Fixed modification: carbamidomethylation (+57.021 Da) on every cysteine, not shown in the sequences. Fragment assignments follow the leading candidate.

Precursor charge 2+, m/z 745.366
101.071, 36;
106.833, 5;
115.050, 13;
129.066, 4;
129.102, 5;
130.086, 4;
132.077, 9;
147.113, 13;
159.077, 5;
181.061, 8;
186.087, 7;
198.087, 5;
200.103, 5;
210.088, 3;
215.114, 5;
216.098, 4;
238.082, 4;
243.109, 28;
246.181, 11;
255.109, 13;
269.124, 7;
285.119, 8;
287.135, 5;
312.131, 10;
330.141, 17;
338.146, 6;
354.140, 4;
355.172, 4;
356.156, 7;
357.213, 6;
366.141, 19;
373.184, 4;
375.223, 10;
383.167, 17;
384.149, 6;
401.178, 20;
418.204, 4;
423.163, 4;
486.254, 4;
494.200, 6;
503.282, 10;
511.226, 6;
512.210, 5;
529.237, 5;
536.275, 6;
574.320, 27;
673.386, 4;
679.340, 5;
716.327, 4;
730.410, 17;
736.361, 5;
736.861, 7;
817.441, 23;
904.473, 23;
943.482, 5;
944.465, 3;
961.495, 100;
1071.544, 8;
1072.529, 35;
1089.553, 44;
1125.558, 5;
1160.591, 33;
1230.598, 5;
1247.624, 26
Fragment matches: 101.071: imm(Q) | 115.050: b2 | 129.102: y1-H2O | 130.086: y1-NH3 | 147.113: y1 | 159.077: int(SA) | 186.087: int(GQ) | 198.087: int(QS-H2O) | 200.103: int(AQ) | 215.114: a3 | 216.098: int(QS) | 243.109: b3 | 246.181: y2 | 269.124: int(QSA-H2O) | 287.135: int(QSA) | 312.131: b4-H2O | 330.141: b4 | 357.213: y3-H2O | 373.184: a5 | 375.223: y3 | 383.167: b5-H2O | 384.149: b5-NH3 | 401.178: b5 | 486.254: y4-NH3 | 503.282: y4 | 511.226: b6-H2O | 512.210: b6-NH3 | 529.237: b6 | 536.275: y11-H2O 2+ | 574.320: y5 | 673.386: y6 | 679.340: y14-H2O 2+ | 730.410: y7 | 736.361: parent-H2O 2+ | 736.861: parent-H2O 2+ isotope | 817.441: y8 | 904.473: y9 | 943.482: y10-H2O | 944.465: y10-NH3 | 961.495: y10 | 1071.544: y11-H2O | 1072.529: y11-NH3 | 1089.553: y11 | 1160.591: y12 | 1230.598: y13-NH3 | 1247.624: y13
Top candidate: GGQSAQGSSGVAQQ(deam)VK 0.98
Monoisotopic mass: 1488.7168 Da
Backbone bonds with an ion: 14 of 15
Neutral mass: 1488.717 Da

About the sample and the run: Peptides were generated by digestion with trypsin. The spectra come from Orbitrap Exploris 480, and fragmentation was by HCD.